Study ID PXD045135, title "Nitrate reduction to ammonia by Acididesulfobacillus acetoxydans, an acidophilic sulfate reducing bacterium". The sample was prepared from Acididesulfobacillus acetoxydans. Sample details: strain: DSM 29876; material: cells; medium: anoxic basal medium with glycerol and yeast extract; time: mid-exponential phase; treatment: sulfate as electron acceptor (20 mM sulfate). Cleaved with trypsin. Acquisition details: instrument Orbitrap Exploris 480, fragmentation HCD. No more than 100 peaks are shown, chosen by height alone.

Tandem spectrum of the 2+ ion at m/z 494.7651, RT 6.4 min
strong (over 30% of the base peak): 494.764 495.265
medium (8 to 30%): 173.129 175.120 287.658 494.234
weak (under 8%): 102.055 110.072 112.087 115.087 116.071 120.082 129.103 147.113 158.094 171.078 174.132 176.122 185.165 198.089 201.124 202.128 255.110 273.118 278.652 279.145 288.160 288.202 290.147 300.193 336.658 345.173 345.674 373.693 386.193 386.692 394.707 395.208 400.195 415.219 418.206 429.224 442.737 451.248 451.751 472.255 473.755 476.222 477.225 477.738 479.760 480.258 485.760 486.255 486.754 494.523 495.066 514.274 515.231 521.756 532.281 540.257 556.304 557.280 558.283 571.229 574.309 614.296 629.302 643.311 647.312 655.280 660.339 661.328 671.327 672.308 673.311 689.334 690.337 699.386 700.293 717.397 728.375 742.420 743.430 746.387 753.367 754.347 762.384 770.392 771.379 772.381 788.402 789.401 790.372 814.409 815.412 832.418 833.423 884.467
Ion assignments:
175.120: y1+ +R
290.147: y2+ +D
574.309: y4+ +QR
287.658: y4++
689.334: y5+ +D
345.173: y5++
788.402: y6+ +V
394.707: y6++
451.248: y7++ +L
201.124: b2+ +SL
300.193: b3+ +V
415.219: b4+ +D
699.386: b6+ +QR
814.409: b7+ +D
158.094: y1-NH3+
273.118: y2-NH3+
429.224: y3-NH3+
557.280: y4-NH3+
278.652: y4-H2O++
279.145: y4-NH3++
671.327: y5-H2O+
672.308: y5-NH3+
336.658: y5-NH3++
770.392: y6-H2O+
771.379: y6-NH3+
386.193: y6-NH3++
884.467: y7-NH3+
442.737: y7-NH3++
173.129: a2+
485.760: parent-H2O++
486.255: parent-NH3++
494.764: parent++
400.195: internal-DQR
112.087: immonium R-NH3
174.132: a2+ isotope
176.122: y1+ isotope
202.128: b2+ isotope
288.160: y4++ isotope
345.674: y5++ isotope
386.692: y6-NH3++ isotope
395.208: y6++ isotope
451.751: y7++ isotope
486.754: parent-NH3++ isotope
495.265: parent++ isotope
558.283: y4-NH3+ isotope
673.311: y5-NH3+ isotope
690.337: y5+ isotope
772.381: y6-NH3+ isotope
789.401: y6+ isotope
815.412: b7+ isotope
Likeliest peptide: SLVDQRDR
Match probability: 0.99
Lower-ranked matches: none found
PTMs: none
Formula: C39H69N15O15
Calculated monoisotopic mass: 987.5098 Da
Precursor error: +6.0 ppm
Share of listed intensity explained: 88%
Bond coverage: 6 of 7
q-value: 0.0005
From protein: RNA-binding protein KhpA (khpA, A0A8S0WQL9)
Protein's organism: Acididesulfobacillus acetoxydans
Neutral mass: 987.516 Da